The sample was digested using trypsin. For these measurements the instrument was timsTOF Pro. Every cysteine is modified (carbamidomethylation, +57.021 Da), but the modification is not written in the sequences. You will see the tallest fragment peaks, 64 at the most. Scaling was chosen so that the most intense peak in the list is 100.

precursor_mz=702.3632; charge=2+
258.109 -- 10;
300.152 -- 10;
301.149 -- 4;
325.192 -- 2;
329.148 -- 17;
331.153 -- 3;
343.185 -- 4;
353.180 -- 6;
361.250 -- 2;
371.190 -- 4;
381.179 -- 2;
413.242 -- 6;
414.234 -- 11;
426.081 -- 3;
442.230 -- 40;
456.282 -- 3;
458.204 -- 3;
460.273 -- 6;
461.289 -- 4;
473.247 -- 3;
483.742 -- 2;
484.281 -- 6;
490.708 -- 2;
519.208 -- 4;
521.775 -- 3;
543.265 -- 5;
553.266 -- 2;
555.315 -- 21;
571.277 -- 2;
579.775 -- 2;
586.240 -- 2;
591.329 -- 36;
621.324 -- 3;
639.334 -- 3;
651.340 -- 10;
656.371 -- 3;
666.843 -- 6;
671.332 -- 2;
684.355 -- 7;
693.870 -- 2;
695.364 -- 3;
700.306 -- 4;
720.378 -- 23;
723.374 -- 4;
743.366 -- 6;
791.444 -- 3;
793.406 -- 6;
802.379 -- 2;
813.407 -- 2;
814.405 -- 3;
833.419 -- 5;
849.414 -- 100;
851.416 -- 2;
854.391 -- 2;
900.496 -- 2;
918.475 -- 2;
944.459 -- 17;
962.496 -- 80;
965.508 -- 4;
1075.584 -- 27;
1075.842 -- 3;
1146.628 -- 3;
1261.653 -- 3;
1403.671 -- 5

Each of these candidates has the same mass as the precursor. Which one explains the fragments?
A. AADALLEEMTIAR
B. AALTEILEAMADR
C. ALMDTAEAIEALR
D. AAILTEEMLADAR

A, i.e. AADALLEEMTIAR.

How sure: 0.99
Fragment annotation: 258.109 is b3+ | 301.149 is a4+ | 329.148 is b4+ | 413.242 is int. DALL | 414.234 is a5+ | 442.230 is b5+ | 473.247 is y8-NH3++ | 555.315 is b6+ | 591.329 is y5+ | 666.843 is y12++ | 684.355 is b7+ | 720.378 is y6+ | 813.407 is b8+ | 849.414 is y7+ | 962.496 is y8+ | 1075.584 is y9+ | 1146.628 is y10+ | 1261.653 is y11+